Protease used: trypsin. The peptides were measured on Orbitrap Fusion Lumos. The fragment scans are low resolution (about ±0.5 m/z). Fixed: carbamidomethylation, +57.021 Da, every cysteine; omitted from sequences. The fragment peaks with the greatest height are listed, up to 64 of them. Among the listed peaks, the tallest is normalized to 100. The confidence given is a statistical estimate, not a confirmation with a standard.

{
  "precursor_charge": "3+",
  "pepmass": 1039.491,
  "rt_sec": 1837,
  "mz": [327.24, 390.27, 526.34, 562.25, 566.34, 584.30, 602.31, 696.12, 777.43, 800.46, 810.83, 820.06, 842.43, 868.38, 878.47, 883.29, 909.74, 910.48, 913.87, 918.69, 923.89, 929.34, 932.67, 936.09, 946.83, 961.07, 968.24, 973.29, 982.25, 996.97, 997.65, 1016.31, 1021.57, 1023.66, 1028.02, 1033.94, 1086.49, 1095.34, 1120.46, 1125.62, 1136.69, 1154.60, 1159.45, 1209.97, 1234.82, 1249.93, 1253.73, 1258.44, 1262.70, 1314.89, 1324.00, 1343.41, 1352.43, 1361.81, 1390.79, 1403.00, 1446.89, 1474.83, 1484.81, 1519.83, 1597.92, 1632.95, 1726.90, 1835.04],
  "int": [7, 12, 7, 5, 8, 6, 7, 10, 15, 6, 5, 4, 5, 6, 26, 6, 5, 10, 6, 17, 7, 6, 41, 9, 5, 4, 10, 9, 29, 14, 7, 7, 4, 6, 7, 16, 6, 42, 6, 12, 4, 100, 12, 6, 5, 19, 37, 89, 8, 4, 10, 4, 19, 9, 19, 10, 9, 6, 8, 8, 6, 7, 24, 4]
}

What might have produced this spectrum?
{"AGPSTGMPTKPEQSDLEHVLYTSQGDSQR": 0.99}

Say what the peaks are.
390.27 → y3
562.25 → y5
584.30 → b7-H2O
602.31 → b7
696.12 → y12++
777.43 → y7
800.46 → b9
878.47 → y8
910.48 → b10-H2O
932.67 → b18++
973.29 → b19-H2O++ or y17-H2O++
982.25 → y17++ or b19++
996.97 → y27+++
997.65 → a11
1033.94 → p-H2O+++
1095.34 → y19++
1154.60 → y10 or b12
1159.45 → y20++
1253.73 → y11
1258.44 → y22++
1324.00 → y23++
1352.43 → y24++
1390.79 → y12
1403.00 → y25++
1484.81 → b15
1519.83 → y13
1597.92 → b16
1632.95 → y14
1726.90 → b17
1835.04 → y16

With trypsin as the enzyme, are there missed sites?
No missed cleavages.

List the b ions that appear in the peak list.
b7, b9, b15, b16, b17 and b18.

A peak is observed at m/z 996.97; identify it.
m/z 996.97 is due to y27+++, that is, the last 27 residues (PSTGMPTKPEQSDLEHVLYTSQGDSQR), charge 3+.

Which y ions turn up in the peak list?
y3, y5, y7, y8, y11, y12, y13, y14, y16, y19, y20, y22, y23, y24, y25 and y27.